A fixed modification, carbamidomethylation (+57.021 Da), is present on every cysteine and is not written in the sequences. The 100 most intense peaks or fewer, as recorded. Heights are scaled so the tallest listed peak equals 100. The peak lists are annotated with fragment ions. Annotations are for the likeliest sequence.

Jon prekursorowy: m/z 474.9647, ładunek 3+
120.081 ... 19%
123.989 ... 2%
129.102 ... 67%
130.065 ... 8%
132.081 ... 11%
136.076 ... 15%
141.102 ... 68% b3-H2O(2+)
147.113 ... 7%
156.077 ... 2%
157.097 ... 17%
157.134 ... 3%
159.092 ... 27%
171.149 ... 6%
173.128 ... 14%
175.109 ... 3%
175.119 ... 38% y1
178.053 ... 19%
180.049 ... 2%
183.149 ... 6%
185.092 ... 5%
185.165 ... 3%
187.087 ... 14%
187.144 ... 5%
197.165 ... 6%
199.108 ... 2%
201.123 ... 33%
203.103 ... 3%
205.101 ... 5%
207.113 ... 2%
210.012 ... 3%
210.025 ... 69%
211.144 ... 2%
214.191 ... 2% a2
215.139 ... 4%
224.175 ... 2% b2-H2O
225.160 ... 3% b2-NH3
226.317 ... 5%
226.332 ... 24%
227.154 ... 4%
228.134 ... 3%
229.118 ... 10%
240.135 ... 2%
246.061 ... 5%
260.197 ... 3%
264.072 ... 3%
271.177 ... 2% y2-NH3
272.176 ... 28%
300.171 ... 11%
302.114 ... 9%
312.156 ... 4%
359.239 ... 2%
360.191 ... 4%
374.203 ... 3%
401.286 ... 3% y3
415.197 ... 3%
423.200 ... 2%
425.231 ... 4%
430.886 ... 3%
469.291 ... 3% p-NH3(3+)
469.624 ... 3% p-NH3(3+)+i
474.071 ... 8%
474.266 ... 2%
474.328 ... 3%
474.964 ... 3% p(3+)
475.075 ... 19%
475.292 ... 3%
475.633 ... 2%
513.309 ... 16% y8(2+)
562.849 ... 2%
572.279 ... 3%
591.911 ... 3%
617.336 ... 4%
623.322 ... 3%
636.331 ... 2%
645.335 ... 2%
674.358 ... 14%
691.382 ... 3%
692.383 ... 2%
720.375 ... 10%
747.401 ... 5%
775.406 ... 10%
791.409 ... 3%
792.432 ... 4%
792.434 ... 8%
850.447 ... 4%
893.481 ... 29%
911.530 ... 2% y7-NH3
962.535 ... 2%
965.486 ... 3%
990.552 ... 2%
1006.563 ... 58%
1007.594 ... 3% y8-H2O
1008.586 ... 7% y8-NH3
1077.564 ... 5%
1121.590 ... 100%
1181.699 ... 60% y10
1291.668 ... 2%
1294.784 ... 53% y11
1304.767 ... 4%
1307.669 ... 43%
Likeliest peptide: KLGVPIREELLR
Conf.: 99%
Calculated monoisotopic mass: 1421.8718 Da
Bonds covered: 5 of 11
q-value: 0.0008
Protein match: Na(+)/H(+) exchange regulatory cofactor NHE-RF1 (Nherf1, Q9JJ19)
Location: 101-112
Protein's organism: Rattus norvegicus
Observed mass: 1421.872 Da
Residues the ladder does not order: G3-V4, P5-E9
Probably co-isolated: LWDLTTGTTTRR/3 at m/z 474.26, with b2 300.171, b3 415.197, y6 691.382, y7 792.432, y8 893.481, y9 1006.563, y10 1121.590, y11 1307.669

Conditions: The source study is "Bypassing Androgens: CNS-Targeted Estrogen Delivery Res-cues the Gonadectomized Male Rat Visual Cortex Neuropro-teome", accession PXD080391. The sample analysed here came from Rattus norvegicus. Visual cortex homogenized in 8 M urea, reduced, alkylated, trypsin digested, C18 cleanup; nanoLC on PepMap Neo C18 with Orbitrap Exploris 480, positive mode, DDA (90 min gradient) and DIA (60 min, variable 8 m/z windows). Conditions of this sample: strain: Brown Norway; material: visual cortex; treatment: orchiectomy. Digestion enzyme: trypsin. Data acquired on Orbitrap Exploris 480.